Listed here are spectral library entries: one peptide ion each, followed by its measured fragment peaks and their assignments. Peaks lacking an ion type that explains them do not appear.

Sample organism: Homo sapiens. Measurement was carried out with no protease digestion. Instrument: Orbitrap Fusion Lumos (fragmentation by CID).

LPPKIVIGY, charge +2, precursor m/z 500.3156
182.080 2 y1+
183.149 12 a2+
211.144 12 b2+
239.102 4 y2+
352.187 2 y3+
395.246 9 y7++
400.772 2 b8-H2O++
443.772 48 y8++
648.447 7 b6+
761.527 19 b7+
789.487 100 y7+
818.548 2 b8+
Certainty: high

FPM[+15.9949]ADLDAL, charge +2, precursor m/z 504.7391
413.239 33 y4-H2O+
578.228 42 b5+
691.312 24 b6+
806.339 16 b7+
877.372 100 b8+
Certainty: high

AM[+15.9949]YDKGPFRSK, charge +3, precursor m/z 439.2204
155.081 3 b2-CH4SO+
219.080 6 b2+
317.687 2 y5++
346.197 9 y6++
401.239 2 y7-H2O++
410.245 26 y7++
415.541 11 y10+++
417.887 47 prec-CH4SO+++
467.758 4 y8++
497.170 6 b4+
537.315 2 y4+
540.285 13 y9-H2O++
549.290 100 y9++
590.809 2 y10-CH4SO++
613.802 2 y10-H2O++
622.807 9 y10++
634.367 1 y5+
691.389 5 y6+
Certainty: high

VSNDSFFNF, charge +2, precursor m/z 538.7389
166.086 13 y1+
280.129 17 y2+
416.177 13 b4+
427.197 92 y3+
503.210 38 b5+
574.265 55 y4+
632.262 12 b6-H2O+
650.275 100 b6+
797.347 52 b7+
911.389 52 b8+
Certainty: high

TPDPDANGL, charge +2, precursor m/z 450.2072
171.113 6 a2+
189.123 6 y2+
199.108 19 b2+
286.140 13 a3+
314.133 32 b3+
356.191 5 y4-H2O+
357.176 76 y4-NH3+
526.214 100 b5+
568.272 55 y6-H2O+
586.286 5 y6+
597.250 41 b6+
683.298 48 y7-H2O+
711.294 26 b7+
750.304 42 b8-H2O+
768.312 47 b8+
Certainty: high